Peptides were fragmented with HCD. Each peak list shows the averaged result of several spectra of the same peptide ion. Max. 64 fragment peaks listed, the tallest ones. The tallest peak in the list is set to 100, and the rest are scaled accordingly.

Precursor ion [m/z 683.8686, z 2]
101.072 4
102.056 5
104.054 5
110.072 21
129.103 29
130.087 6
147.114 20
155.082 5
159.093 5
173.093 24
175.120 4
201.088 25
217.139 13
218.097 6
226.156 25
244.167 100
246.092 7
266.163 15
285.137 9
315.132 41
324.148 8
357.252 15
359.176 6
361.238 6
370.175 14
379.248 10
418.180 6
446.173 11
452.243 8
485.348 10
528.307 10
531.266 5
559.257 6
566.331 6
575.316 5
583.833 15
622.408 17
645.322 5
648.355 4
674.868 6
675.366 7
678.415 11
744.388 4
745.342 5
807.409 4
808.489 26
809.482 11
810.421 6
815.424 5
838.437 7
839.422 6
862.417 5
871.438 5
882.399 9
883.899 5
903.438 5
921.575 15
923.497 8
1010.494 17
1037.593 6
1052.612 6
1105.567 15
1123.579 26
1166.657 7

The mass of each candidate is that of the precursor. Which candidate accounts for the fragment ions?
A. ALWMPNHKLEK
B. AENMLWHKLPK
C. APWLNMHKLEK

AENMLWHKLPK (B). Matched b and y ion counts: 2 for A, 19 for B and 2 for C.

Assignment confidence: 99%
Fragment ions: 244.167 = y2, 315.132 = b3, 129.103 = y1-H2O, 808.489 = y6, 1123.579 = b9, 226.156 = y2-H2O, 201.088 = b2, 173.093 = a2, 110.072 = imm H, 147.114 = y1, 1010.494 = b8, 622.408 = y5, 921.575 = y7, 357.252 = y3, 1105.567 = b9-H2O, 266.163 = int HK, 583.833 = y9^2, 809.482 = y6 M+1, 446.173 = b4, 485.348 = y4, 379.248 = int HKL, 882.399 = b7, 324.148 = int WH, 452.243 = int WHK, 1166.657 = y9, 675.366 = parent-NH3^2, 246.092 = int NM, 559.257 = b5, 130.087 = y1-NH3, 1052.612 = y8, 674.868 = parent-H2O^2, 418.180 = a4, 359.176 = int NML, 218.097 = int NM-CO, 102.056 = imm E, 531.266 = a5, 575.316 = y9-NH3^2, 104.054 = imm M, 745.342 = b6, 159.093 = imm W, 648.355 = y10^2